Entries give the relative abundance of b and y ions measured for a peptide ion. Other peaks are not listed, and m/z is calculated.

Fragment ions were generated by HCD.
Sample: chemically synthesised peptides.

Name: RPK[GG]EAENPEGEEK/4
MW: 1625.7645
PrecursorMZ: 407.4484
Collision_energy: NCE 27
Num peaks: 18
147.113 11 y1
248.653 3 b3(2+)
254.161 21 b2
276.155 23 y2
344.661 56 y6(2+)
348.693 6 b5(2+)
405.198 4 y3
413.214 20 b6(2+)
462.219 100 y4
470.236 37 b7(2+)
496.299 7 b3
518.762 10 b8(2+)
591.262 21 y5
625.342 10 b4
688.315 24 y6
696.379 9 b5
825.421 19 b6
939.464 8 b7

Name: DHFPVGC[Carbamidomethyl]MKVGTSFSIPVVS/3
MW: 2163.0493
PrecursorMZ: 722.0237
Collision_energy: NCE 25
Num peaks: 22
106.050 11 y1
205.118 48 y2
253.093 18 b2
304.187 2 y3
400.162 35 b3
401.239 92 y4
514.324 2 y5
586.273 2 b10(2+)
596.283 11 b5
653.304 2 b6
708.824 5 b13(2+)
756.383 3 y14(2+)
782.358 9 b14(2+)
813.335 3 b7
825.874 40 b15(2+)
834.428 3 y16(2+)
882.416 100 b16(2+)
930.942 4 b17(2+)
944.375 6 b8
980.476 59 b18(2+)
993.525 3 y10
1030.011 4 b19(2+)

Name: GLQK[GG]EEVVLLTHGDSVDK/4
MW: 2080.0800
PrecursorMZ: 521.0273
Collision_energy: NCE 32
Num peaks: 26
147.113 32 y1
171.113 30 b2
262.140 27 y2
299.171 16 b3
361.208 5 y3
379.177 40 y7(2+)
429.701 53 y8(2+)
448.240 16 y4
486.243 69 y9(2+)
541.309 10 b4
542.785 100 y10(2+)
563.267 5 y5
592.320 71 y11(2+)
594.979 8 y15(3+)
607.323 4 b16(3+)
620.289 60 y6
641.854 20 y12(2+)
670.352 11 b5
706.375 18 y13(2+)
757.348 54 y7
770.896 6 y14(2+)
799.394 34 b6
858.395 64 y8
898.463 21 b7
971.479 34 y9
1084.563 20 y10

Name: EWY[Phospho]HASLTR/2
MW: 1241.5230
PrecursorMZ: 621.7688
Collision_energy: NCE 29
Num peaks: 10
175.119 60 y1
276.167 31 y2
342.693 39 y6(2+)
389.251 11 y3
464.208 86 y7(2+)
476.283 60 y4
547.320 100 y5
557.247 53 y8(2+)
684.379 83 y6
927.408 68 y7

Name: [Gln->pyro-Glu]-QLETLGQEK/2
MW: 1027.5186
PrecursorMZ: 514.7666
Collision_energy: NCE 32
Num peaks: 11
147.113 100 y1
225.123 5 b2
276.155 22 y2
338.187 1 y6(2+)
354.166 7 b3
402.709 3 y7(2+)
459.251 5 y8(2+)
675.367 13 y6
753.378 25 b7
804.410 5 y7
882.420 21 b8

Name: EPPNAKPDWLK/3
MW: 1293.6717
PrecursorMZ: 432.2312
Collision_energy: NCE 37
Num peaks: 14
147.113 54 y1
260.197 20 y2
329.682 7 y5(2+)
393.729 6 y6(2+)
429.248 6 y7(2+)
446.276 37 y3
486.269 11 y8(2+)
509.235 4 b5
534.795 9 y9(2+)
561.303 11 y4
658.356 100 y5
786.451 15 y6
857.488 15 y7
971.531 11 y8

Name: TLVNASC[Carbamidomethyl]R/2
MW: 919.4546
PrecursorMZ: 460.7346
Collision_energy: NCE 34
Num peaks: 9
175.119 8 y1
215.139 59 b2
314.207 3 b3
335.150 4 y2
422.182 15 y3
493.219 25 y4
607.262 86 y5
706.330 100 y6
819.414 3 y7

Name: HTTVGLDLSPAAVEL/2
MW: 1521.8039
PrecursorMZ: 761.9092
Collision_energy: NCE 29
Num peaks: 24
132.102 8 y1
239.114 6 b2
261.145 19 y2
340.162 3 b3
360.213 12 y3
419.227 7 b8(2+)
439.230 7 b4
462.743 31 b9(2+)
496.251 4 b5
511.269 11 b10(2+)
546.788 54 b11(2+)
582.306 24 b12(2+)
599.340 29 y6
609.336 21 b6
631.841 3 b13(2+)
686.372 7 y7
696.362 2 b14(2+)
724.362 19 b7
837.446 34 b8
924.479 100 b9
1092.568 24 b11
1163.605 82 b12
1262.674 48 b13
1391.717 4 b14

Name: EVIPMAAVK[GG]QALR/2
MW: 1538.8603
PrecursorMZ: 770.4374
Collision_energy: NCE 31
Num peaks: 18
175.119 7 y1
229.118 36 b2
288.203 4 y2
342.202 5 b3
359.240 3 y3
439.255 1 b4
485.793 4 y8(2+)
487.299 4 y4
551.313 2 y9(2+)
599.840 100 y10(2+)
656.382 14 y11(2+)
729.437 14 y5
828.505 11 y6
899.542 17 y7
970.579 26 y8
1101.620 10 y9
1198.672 71 y10
1311.757 2 y11

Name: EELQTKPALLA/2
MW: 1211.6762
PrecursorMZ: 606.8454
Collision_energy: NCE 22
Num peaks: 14
203.139 100 y2
259.092 47 b2
372.177 27 b3
477.803 36 y9(2+)
484.313 28 y5
500.235 21 b4
505.779 23 b9(2+)
562.322 98 b10(2+)
601.283 18 b5
612.408 28 y6
713.456 55 y7
841.514 49 y8
954.598 20 y9
1010.552 76 b9

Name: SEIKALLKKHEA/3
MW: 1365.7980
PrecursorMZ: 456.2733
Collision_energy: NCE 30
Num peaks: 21
217.082 10 b2
219.098 11 y2
306.677 11 y5(2+)
321.695 3 b6(2+)
356.156 79 y3
419.761 10 y7(2+)
442.284 48 b8(2+)
455.279 27 y8(2+)
458.261 7 b4
484.251 46 y4
506.332 7 b9(2+)
519.327 100 y9(2+)
529.298 35 b5
612.346 58 y5
639.382 7 b11(2+)
642.382 51 b6
725.430 39 y6
755.466 5 b7
838.515 28 y7
909.552 35 y8
1037.647 6 y9

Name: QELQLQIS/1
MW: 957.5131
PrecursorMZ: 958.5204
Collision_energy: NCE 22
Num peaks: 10
258.108 4 b2
347.193 6 y3
371.193 15 b3
460.277 5 y4
499.251 37 b4
588.335 12 y5
612.335 61 b5
701.419 10 y6
740.394 77 b6
853.478 100 b7